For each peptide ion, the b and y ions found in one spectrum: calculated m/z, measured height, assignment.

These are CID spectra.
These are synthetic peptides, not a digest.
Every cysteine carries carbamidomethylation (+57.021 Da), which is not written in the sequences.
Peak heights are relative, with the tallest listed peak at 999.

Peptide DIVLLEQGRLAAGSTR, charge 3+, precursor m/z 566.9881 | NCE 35
{175.12, 31} [y1]
{182.10, 10} [y3²⁺]
{210.61, 92} [y4²⁺]
{229.12, 143} [b2]
{246.13, 41} [y5²⁺]
{276.17, 61} [y2]
{281.65, 61} [y6²⁺]
{328.19, 102} [b3]
{338.19, 82} [y7²⁺]
{363.20, 82} [y3]
{416.24, 71} [y8²⁺]
{420.22, 469} [y4]
{441.27, 163} [b4]
{444.75, 153} [y9²⁺]
{491.26, 744} [y5]
{508.78, 214} [y10²⁺]
{512.79, 622} [b9²⁺]
{554.35, 510} [b5]
{562.29, 133} [y6]
{573.30, 163} [y11²⁺]
{604.85, 999} [b11²⁺]
{629.85, 377} [y12²⁺]
{640.37, 877} [b12²⁺]
{668.88, 153} [b13²⁺]
{675.38, 194} [y7]
{683.40, 82} [b6]
{686.39, 489} [y13²⁺]
{712.40, 214} [b14²⁺]
{735.92, 948} [y14²⁺]
{762.92, 61} [b15²⁺]
{792.47, 153} [y15²⁺]
{811.46, 51} [b7]
{831.48, 20} [y8]
{868.48, 31} [b8]
{888.50, 20} [y9]
{1024.58, 82} [b9]
{1137.66, 20} [b10]
{1208.70, 10} [b11]

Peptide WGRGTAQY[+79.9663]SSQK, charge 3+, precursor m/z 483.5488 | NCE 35
{147.11, 30} [y1]
{200.61, 30} [b3²⁺]
{244.11, 20} [b2]
{275.17, 20} [y2]
{279.64, 20} [b5²⁺]
{315.16, 120} [b6²⁺]
{346.64, 60} [y5²⁺]
{362.20, 230} [y3]
{379.19, 210} [b7²⁺]
{400.21, 30} [b3]
{410.67, 559} [y6²⁺]
{446.18, 270} [y7²⁺]
{449.24, 480} [y4]
{457.23, 90} [b4]
{496.71, 10} [y8²⁺]
{500.71, 80} [b8²⁺]
{525.22, 30} [y9²⁺]
{544.22, 50} [b9²⁺]
{558.28, 70} [b5]
{587.74, 20} [b10²⁺]
{603.27, 80} [y10²⁺]
{629.32, 310} [b6]
{631.78, 999} [y11²⁺]
{651.77, 220} [b11²⁺]
{692.27, 889} [y5]
{757.37, 30} [b7]
{820.32, 150} [y6]
{891.36, 60} [y7]

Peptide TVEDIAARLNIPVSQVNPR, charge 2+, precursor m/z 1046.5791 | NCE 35
{613.34, 10} [y5]
{696.91, 20} [y12²⁺]
{700.37, 30} [y6]
{732.43, 20} [y13²⁺]
{767.94, 40} [y14²⁺]
{824.49, 999} [y15²⁺]
{856.45, 40} [b8]
{882.00, 120} [y16²⁺]
{896.49, 270} [y8]
{946.52, 10} [y17²⁺]
{969.54, 10} [b9]
{1009.58, 50} [y9]
{1083.58, 50} [b10]
{1123.62, 80} [y10]
{1196.66, 100} [b11]
{1236.71, 110} [y11]
{1392.78, 30} [b13]
{1607.88, 10} [b15]
{1706.94, 20} [b16]
{1820.99, 40} [b17]

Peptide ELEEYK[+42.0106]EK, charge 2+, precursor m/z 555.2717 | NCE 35
{243.13, 60} [b2]
{276.16, 190} [y2]
{305.17, 10} [y4²⁺]
{372.18, 30} [b3]
{417.70, 30} [b6²⁺]
{434.21, 170} [y6²⁺]
{446.26, 819} [y3]
{482.22, 20} [b7²⁺]
{490.75, 20} [y7²⁺]
{501.22, 30} [b4]
{609.32, 999} [y4]
{664.28, 30} [b5]
{738.37, 609} [y5]
{834.39, 20} [b6]
{867.41, 290} [y6]
{963.43, 40} [b7]
{980.49, 40} [y7]

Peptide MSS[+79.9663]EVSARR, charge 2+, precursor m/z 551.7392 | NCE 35
{175.12, 160} [y1]
{219.08, 30} [b2]
{294.68, 210} [y5²⁺]
{331.22, 50} [y2]
{359.20, 999} [y6²⁺]
{386.08, 150} [b3]
{402.26, 100} [y3]
{442.70, 989} [y7²⁺]
{464.68, 20} [b8²⁺]
{486.22, 50} [y8²⁺]
{489.29, 579} [y4]
{515.12, 70} [b4]
{588.36, 220} [y5]
{614.19, 80} [b5]
{717.40, 230} [y6]
{772.26, 10} [b7]
{884.40, 30} [y7]
{928.36, 140} [b8]

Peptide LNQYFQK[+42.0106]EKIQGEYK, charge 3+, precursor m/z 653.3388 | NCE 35
{228.13, 60} [b2]
{310.18, 60} [y2]
{356.19, 50} [b3]
{433.24, 20} [y7²⁺]
{496.24, 30} [y4]
{497.76, 20} [y8²⁺]
{519.26, 40} [b4]
{582.82, 60} [y9²⁺]
{624.30, 40} [y5]
{646.85, 10} [y10²⁺]
{666.32, 10} [b5]
{667.86, 10} [b10²⁺]
{720.38, 559} [y11²⁺]
{731.89, 20} [b11²⁺]
{737.38, 30} [y6]
{794.38, 10} [b6]
{801.91, 330} [y12²⁺]
{824.92, 60} [b13²⁺]
{865.94, 999} [y13²⁺]
{906.45, 30} [b14²⁺]
{922.96, 200} [y14²⁺]
{1093.53, 10} [b8]

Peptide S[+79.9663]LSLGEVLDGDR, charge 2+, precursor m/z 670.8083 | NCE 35
{281.09, 240} [b2]
{290.15, 50} [y2]
{337.68, 40} [y6²⁺]
{347.17, 330} [y3]
{368.12, 280} [b3]
{402.20, 30} [y7²⁺]
{462.19, 629} [y4]
{481.21, 140} [b4]
{487.25, 110} [y9²⁺]
{530.77, 180} [y10²⁺]
{538.23, 100} [b5]
{575.28, 829} [y5]
{587.31, 70} [y11²⁺]
{674.35, 20} [y6]
{766.34, 120} [b7]
{803.39, 240} [y7]
{860.41, 999} [y8]
{879.42, 60} [b8]
{973.49, 380} [y9]
{994.45, 130} [b9]
{1051.47, 10} [b10]
{1060.53, 250} [y10]
{1166.50, 60} [b11]